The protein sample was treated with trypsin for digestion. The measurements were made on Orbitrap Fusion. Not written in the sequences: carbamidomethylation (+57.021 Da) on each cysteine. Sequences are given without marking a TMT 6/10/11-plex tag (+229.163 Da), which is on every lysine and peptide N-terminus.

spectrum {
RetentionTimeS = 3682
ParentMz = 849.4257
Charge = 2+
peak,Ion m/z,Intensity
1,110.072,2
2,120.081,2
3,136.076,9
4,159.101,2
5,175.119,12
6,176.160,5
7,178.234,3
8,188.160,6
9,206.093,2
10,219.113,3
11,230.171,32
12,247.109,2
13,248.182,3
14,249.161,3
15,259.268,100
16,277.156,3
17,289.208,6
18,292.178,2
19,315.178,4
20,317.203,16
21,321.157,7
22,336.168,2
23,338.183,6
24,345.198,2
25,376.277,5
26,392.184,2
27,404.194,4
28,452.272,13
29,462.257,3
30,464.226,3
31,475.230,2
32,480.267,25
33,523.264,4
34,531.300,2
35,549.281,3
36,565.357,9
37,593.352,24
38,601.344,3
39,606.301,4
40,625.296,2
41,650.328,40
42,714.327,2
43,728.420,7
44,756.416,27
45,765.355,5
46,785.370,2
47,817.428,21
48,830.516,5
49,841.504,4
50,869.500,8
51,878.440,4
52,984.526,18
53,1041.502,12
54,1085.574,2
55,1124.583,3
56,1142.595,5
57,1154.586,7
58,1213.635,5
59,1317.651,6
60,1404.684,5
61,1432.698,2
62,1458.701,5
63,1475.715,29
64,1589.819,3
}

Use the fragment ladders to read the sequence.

With a charge of 2+, the precursor at m/z 849.4257 amounts to 1696.837 Da as a neutral molecule.

y ladder as read from the C-terminus, with water plus a proton (19.018) as the base:
y1 175.119: +156.101 = R
y2 338.183: +163.064 = Y
y ion 714.327: +376.144 = an unresolved gap
Taking the last y ion from MH+ leaves 983.52 = an unresolved gap

b ladder (N-terminus first), start = proton (1.007):
b1 317.203: +316.196 = S with the terminal +229.16
b2 480.267: +163.064 = Y
b3 593.352: +113.085 = L/I
b4 756.416: +163.064 = Y
b5 869.500: +113.084 = L/I
b6 984.526: +115.026 = D
b7 1085.574: +101.048 = T
b8 1142.595: +57.021 = G
b9 1213.635: +71.040 = A
Gap from the last b ion to MH+ - H2O: 466.20 = an unresolved gap

Given the precursor mass, the b ion at 1213.635 and the y ion at 338.183 break bonds that are 147.03 apart: M(+15.99)

Record: peptide SYIYIDTGAM(ox)YR, matched; mass 1696.833 Da, calculated. Telling L from I takes more than these masses.

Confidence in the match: firm, 99%
Peak annotations: 136.076 = Imm-Y, 175.119 = y1, 230.171 = whole tag, 289.208 = a1, 317.203 = b1, 321.157 = y2-NH3, 338.183 = y2, 392.184 = int(YID), 452.272 = a2, 462.257 = b2-H2O, 480.267 = b2, 549.281 = y5-CH4SO, 565.357 = a3, 593.352 = b3, 650.328 = y6-CH4SO, 714.327 = y6, 728.420 = a4, 756.416 = b4, 765.355 = y7-CH4SO, 817.428 = precursor-CH4SO²⁺, 841.504 = a5, 869.500 = b5, 878.440 = y8-CH4SO, 984.526 = b6, 1041.502 = y9-CH4SO, 1085.574 = b7, 1124.583 = b8-H2O, 1142.595 = b8, 1154.586 = y10-CH4SO, 1213.635 = b9, 1317.651 = y11-CH4SO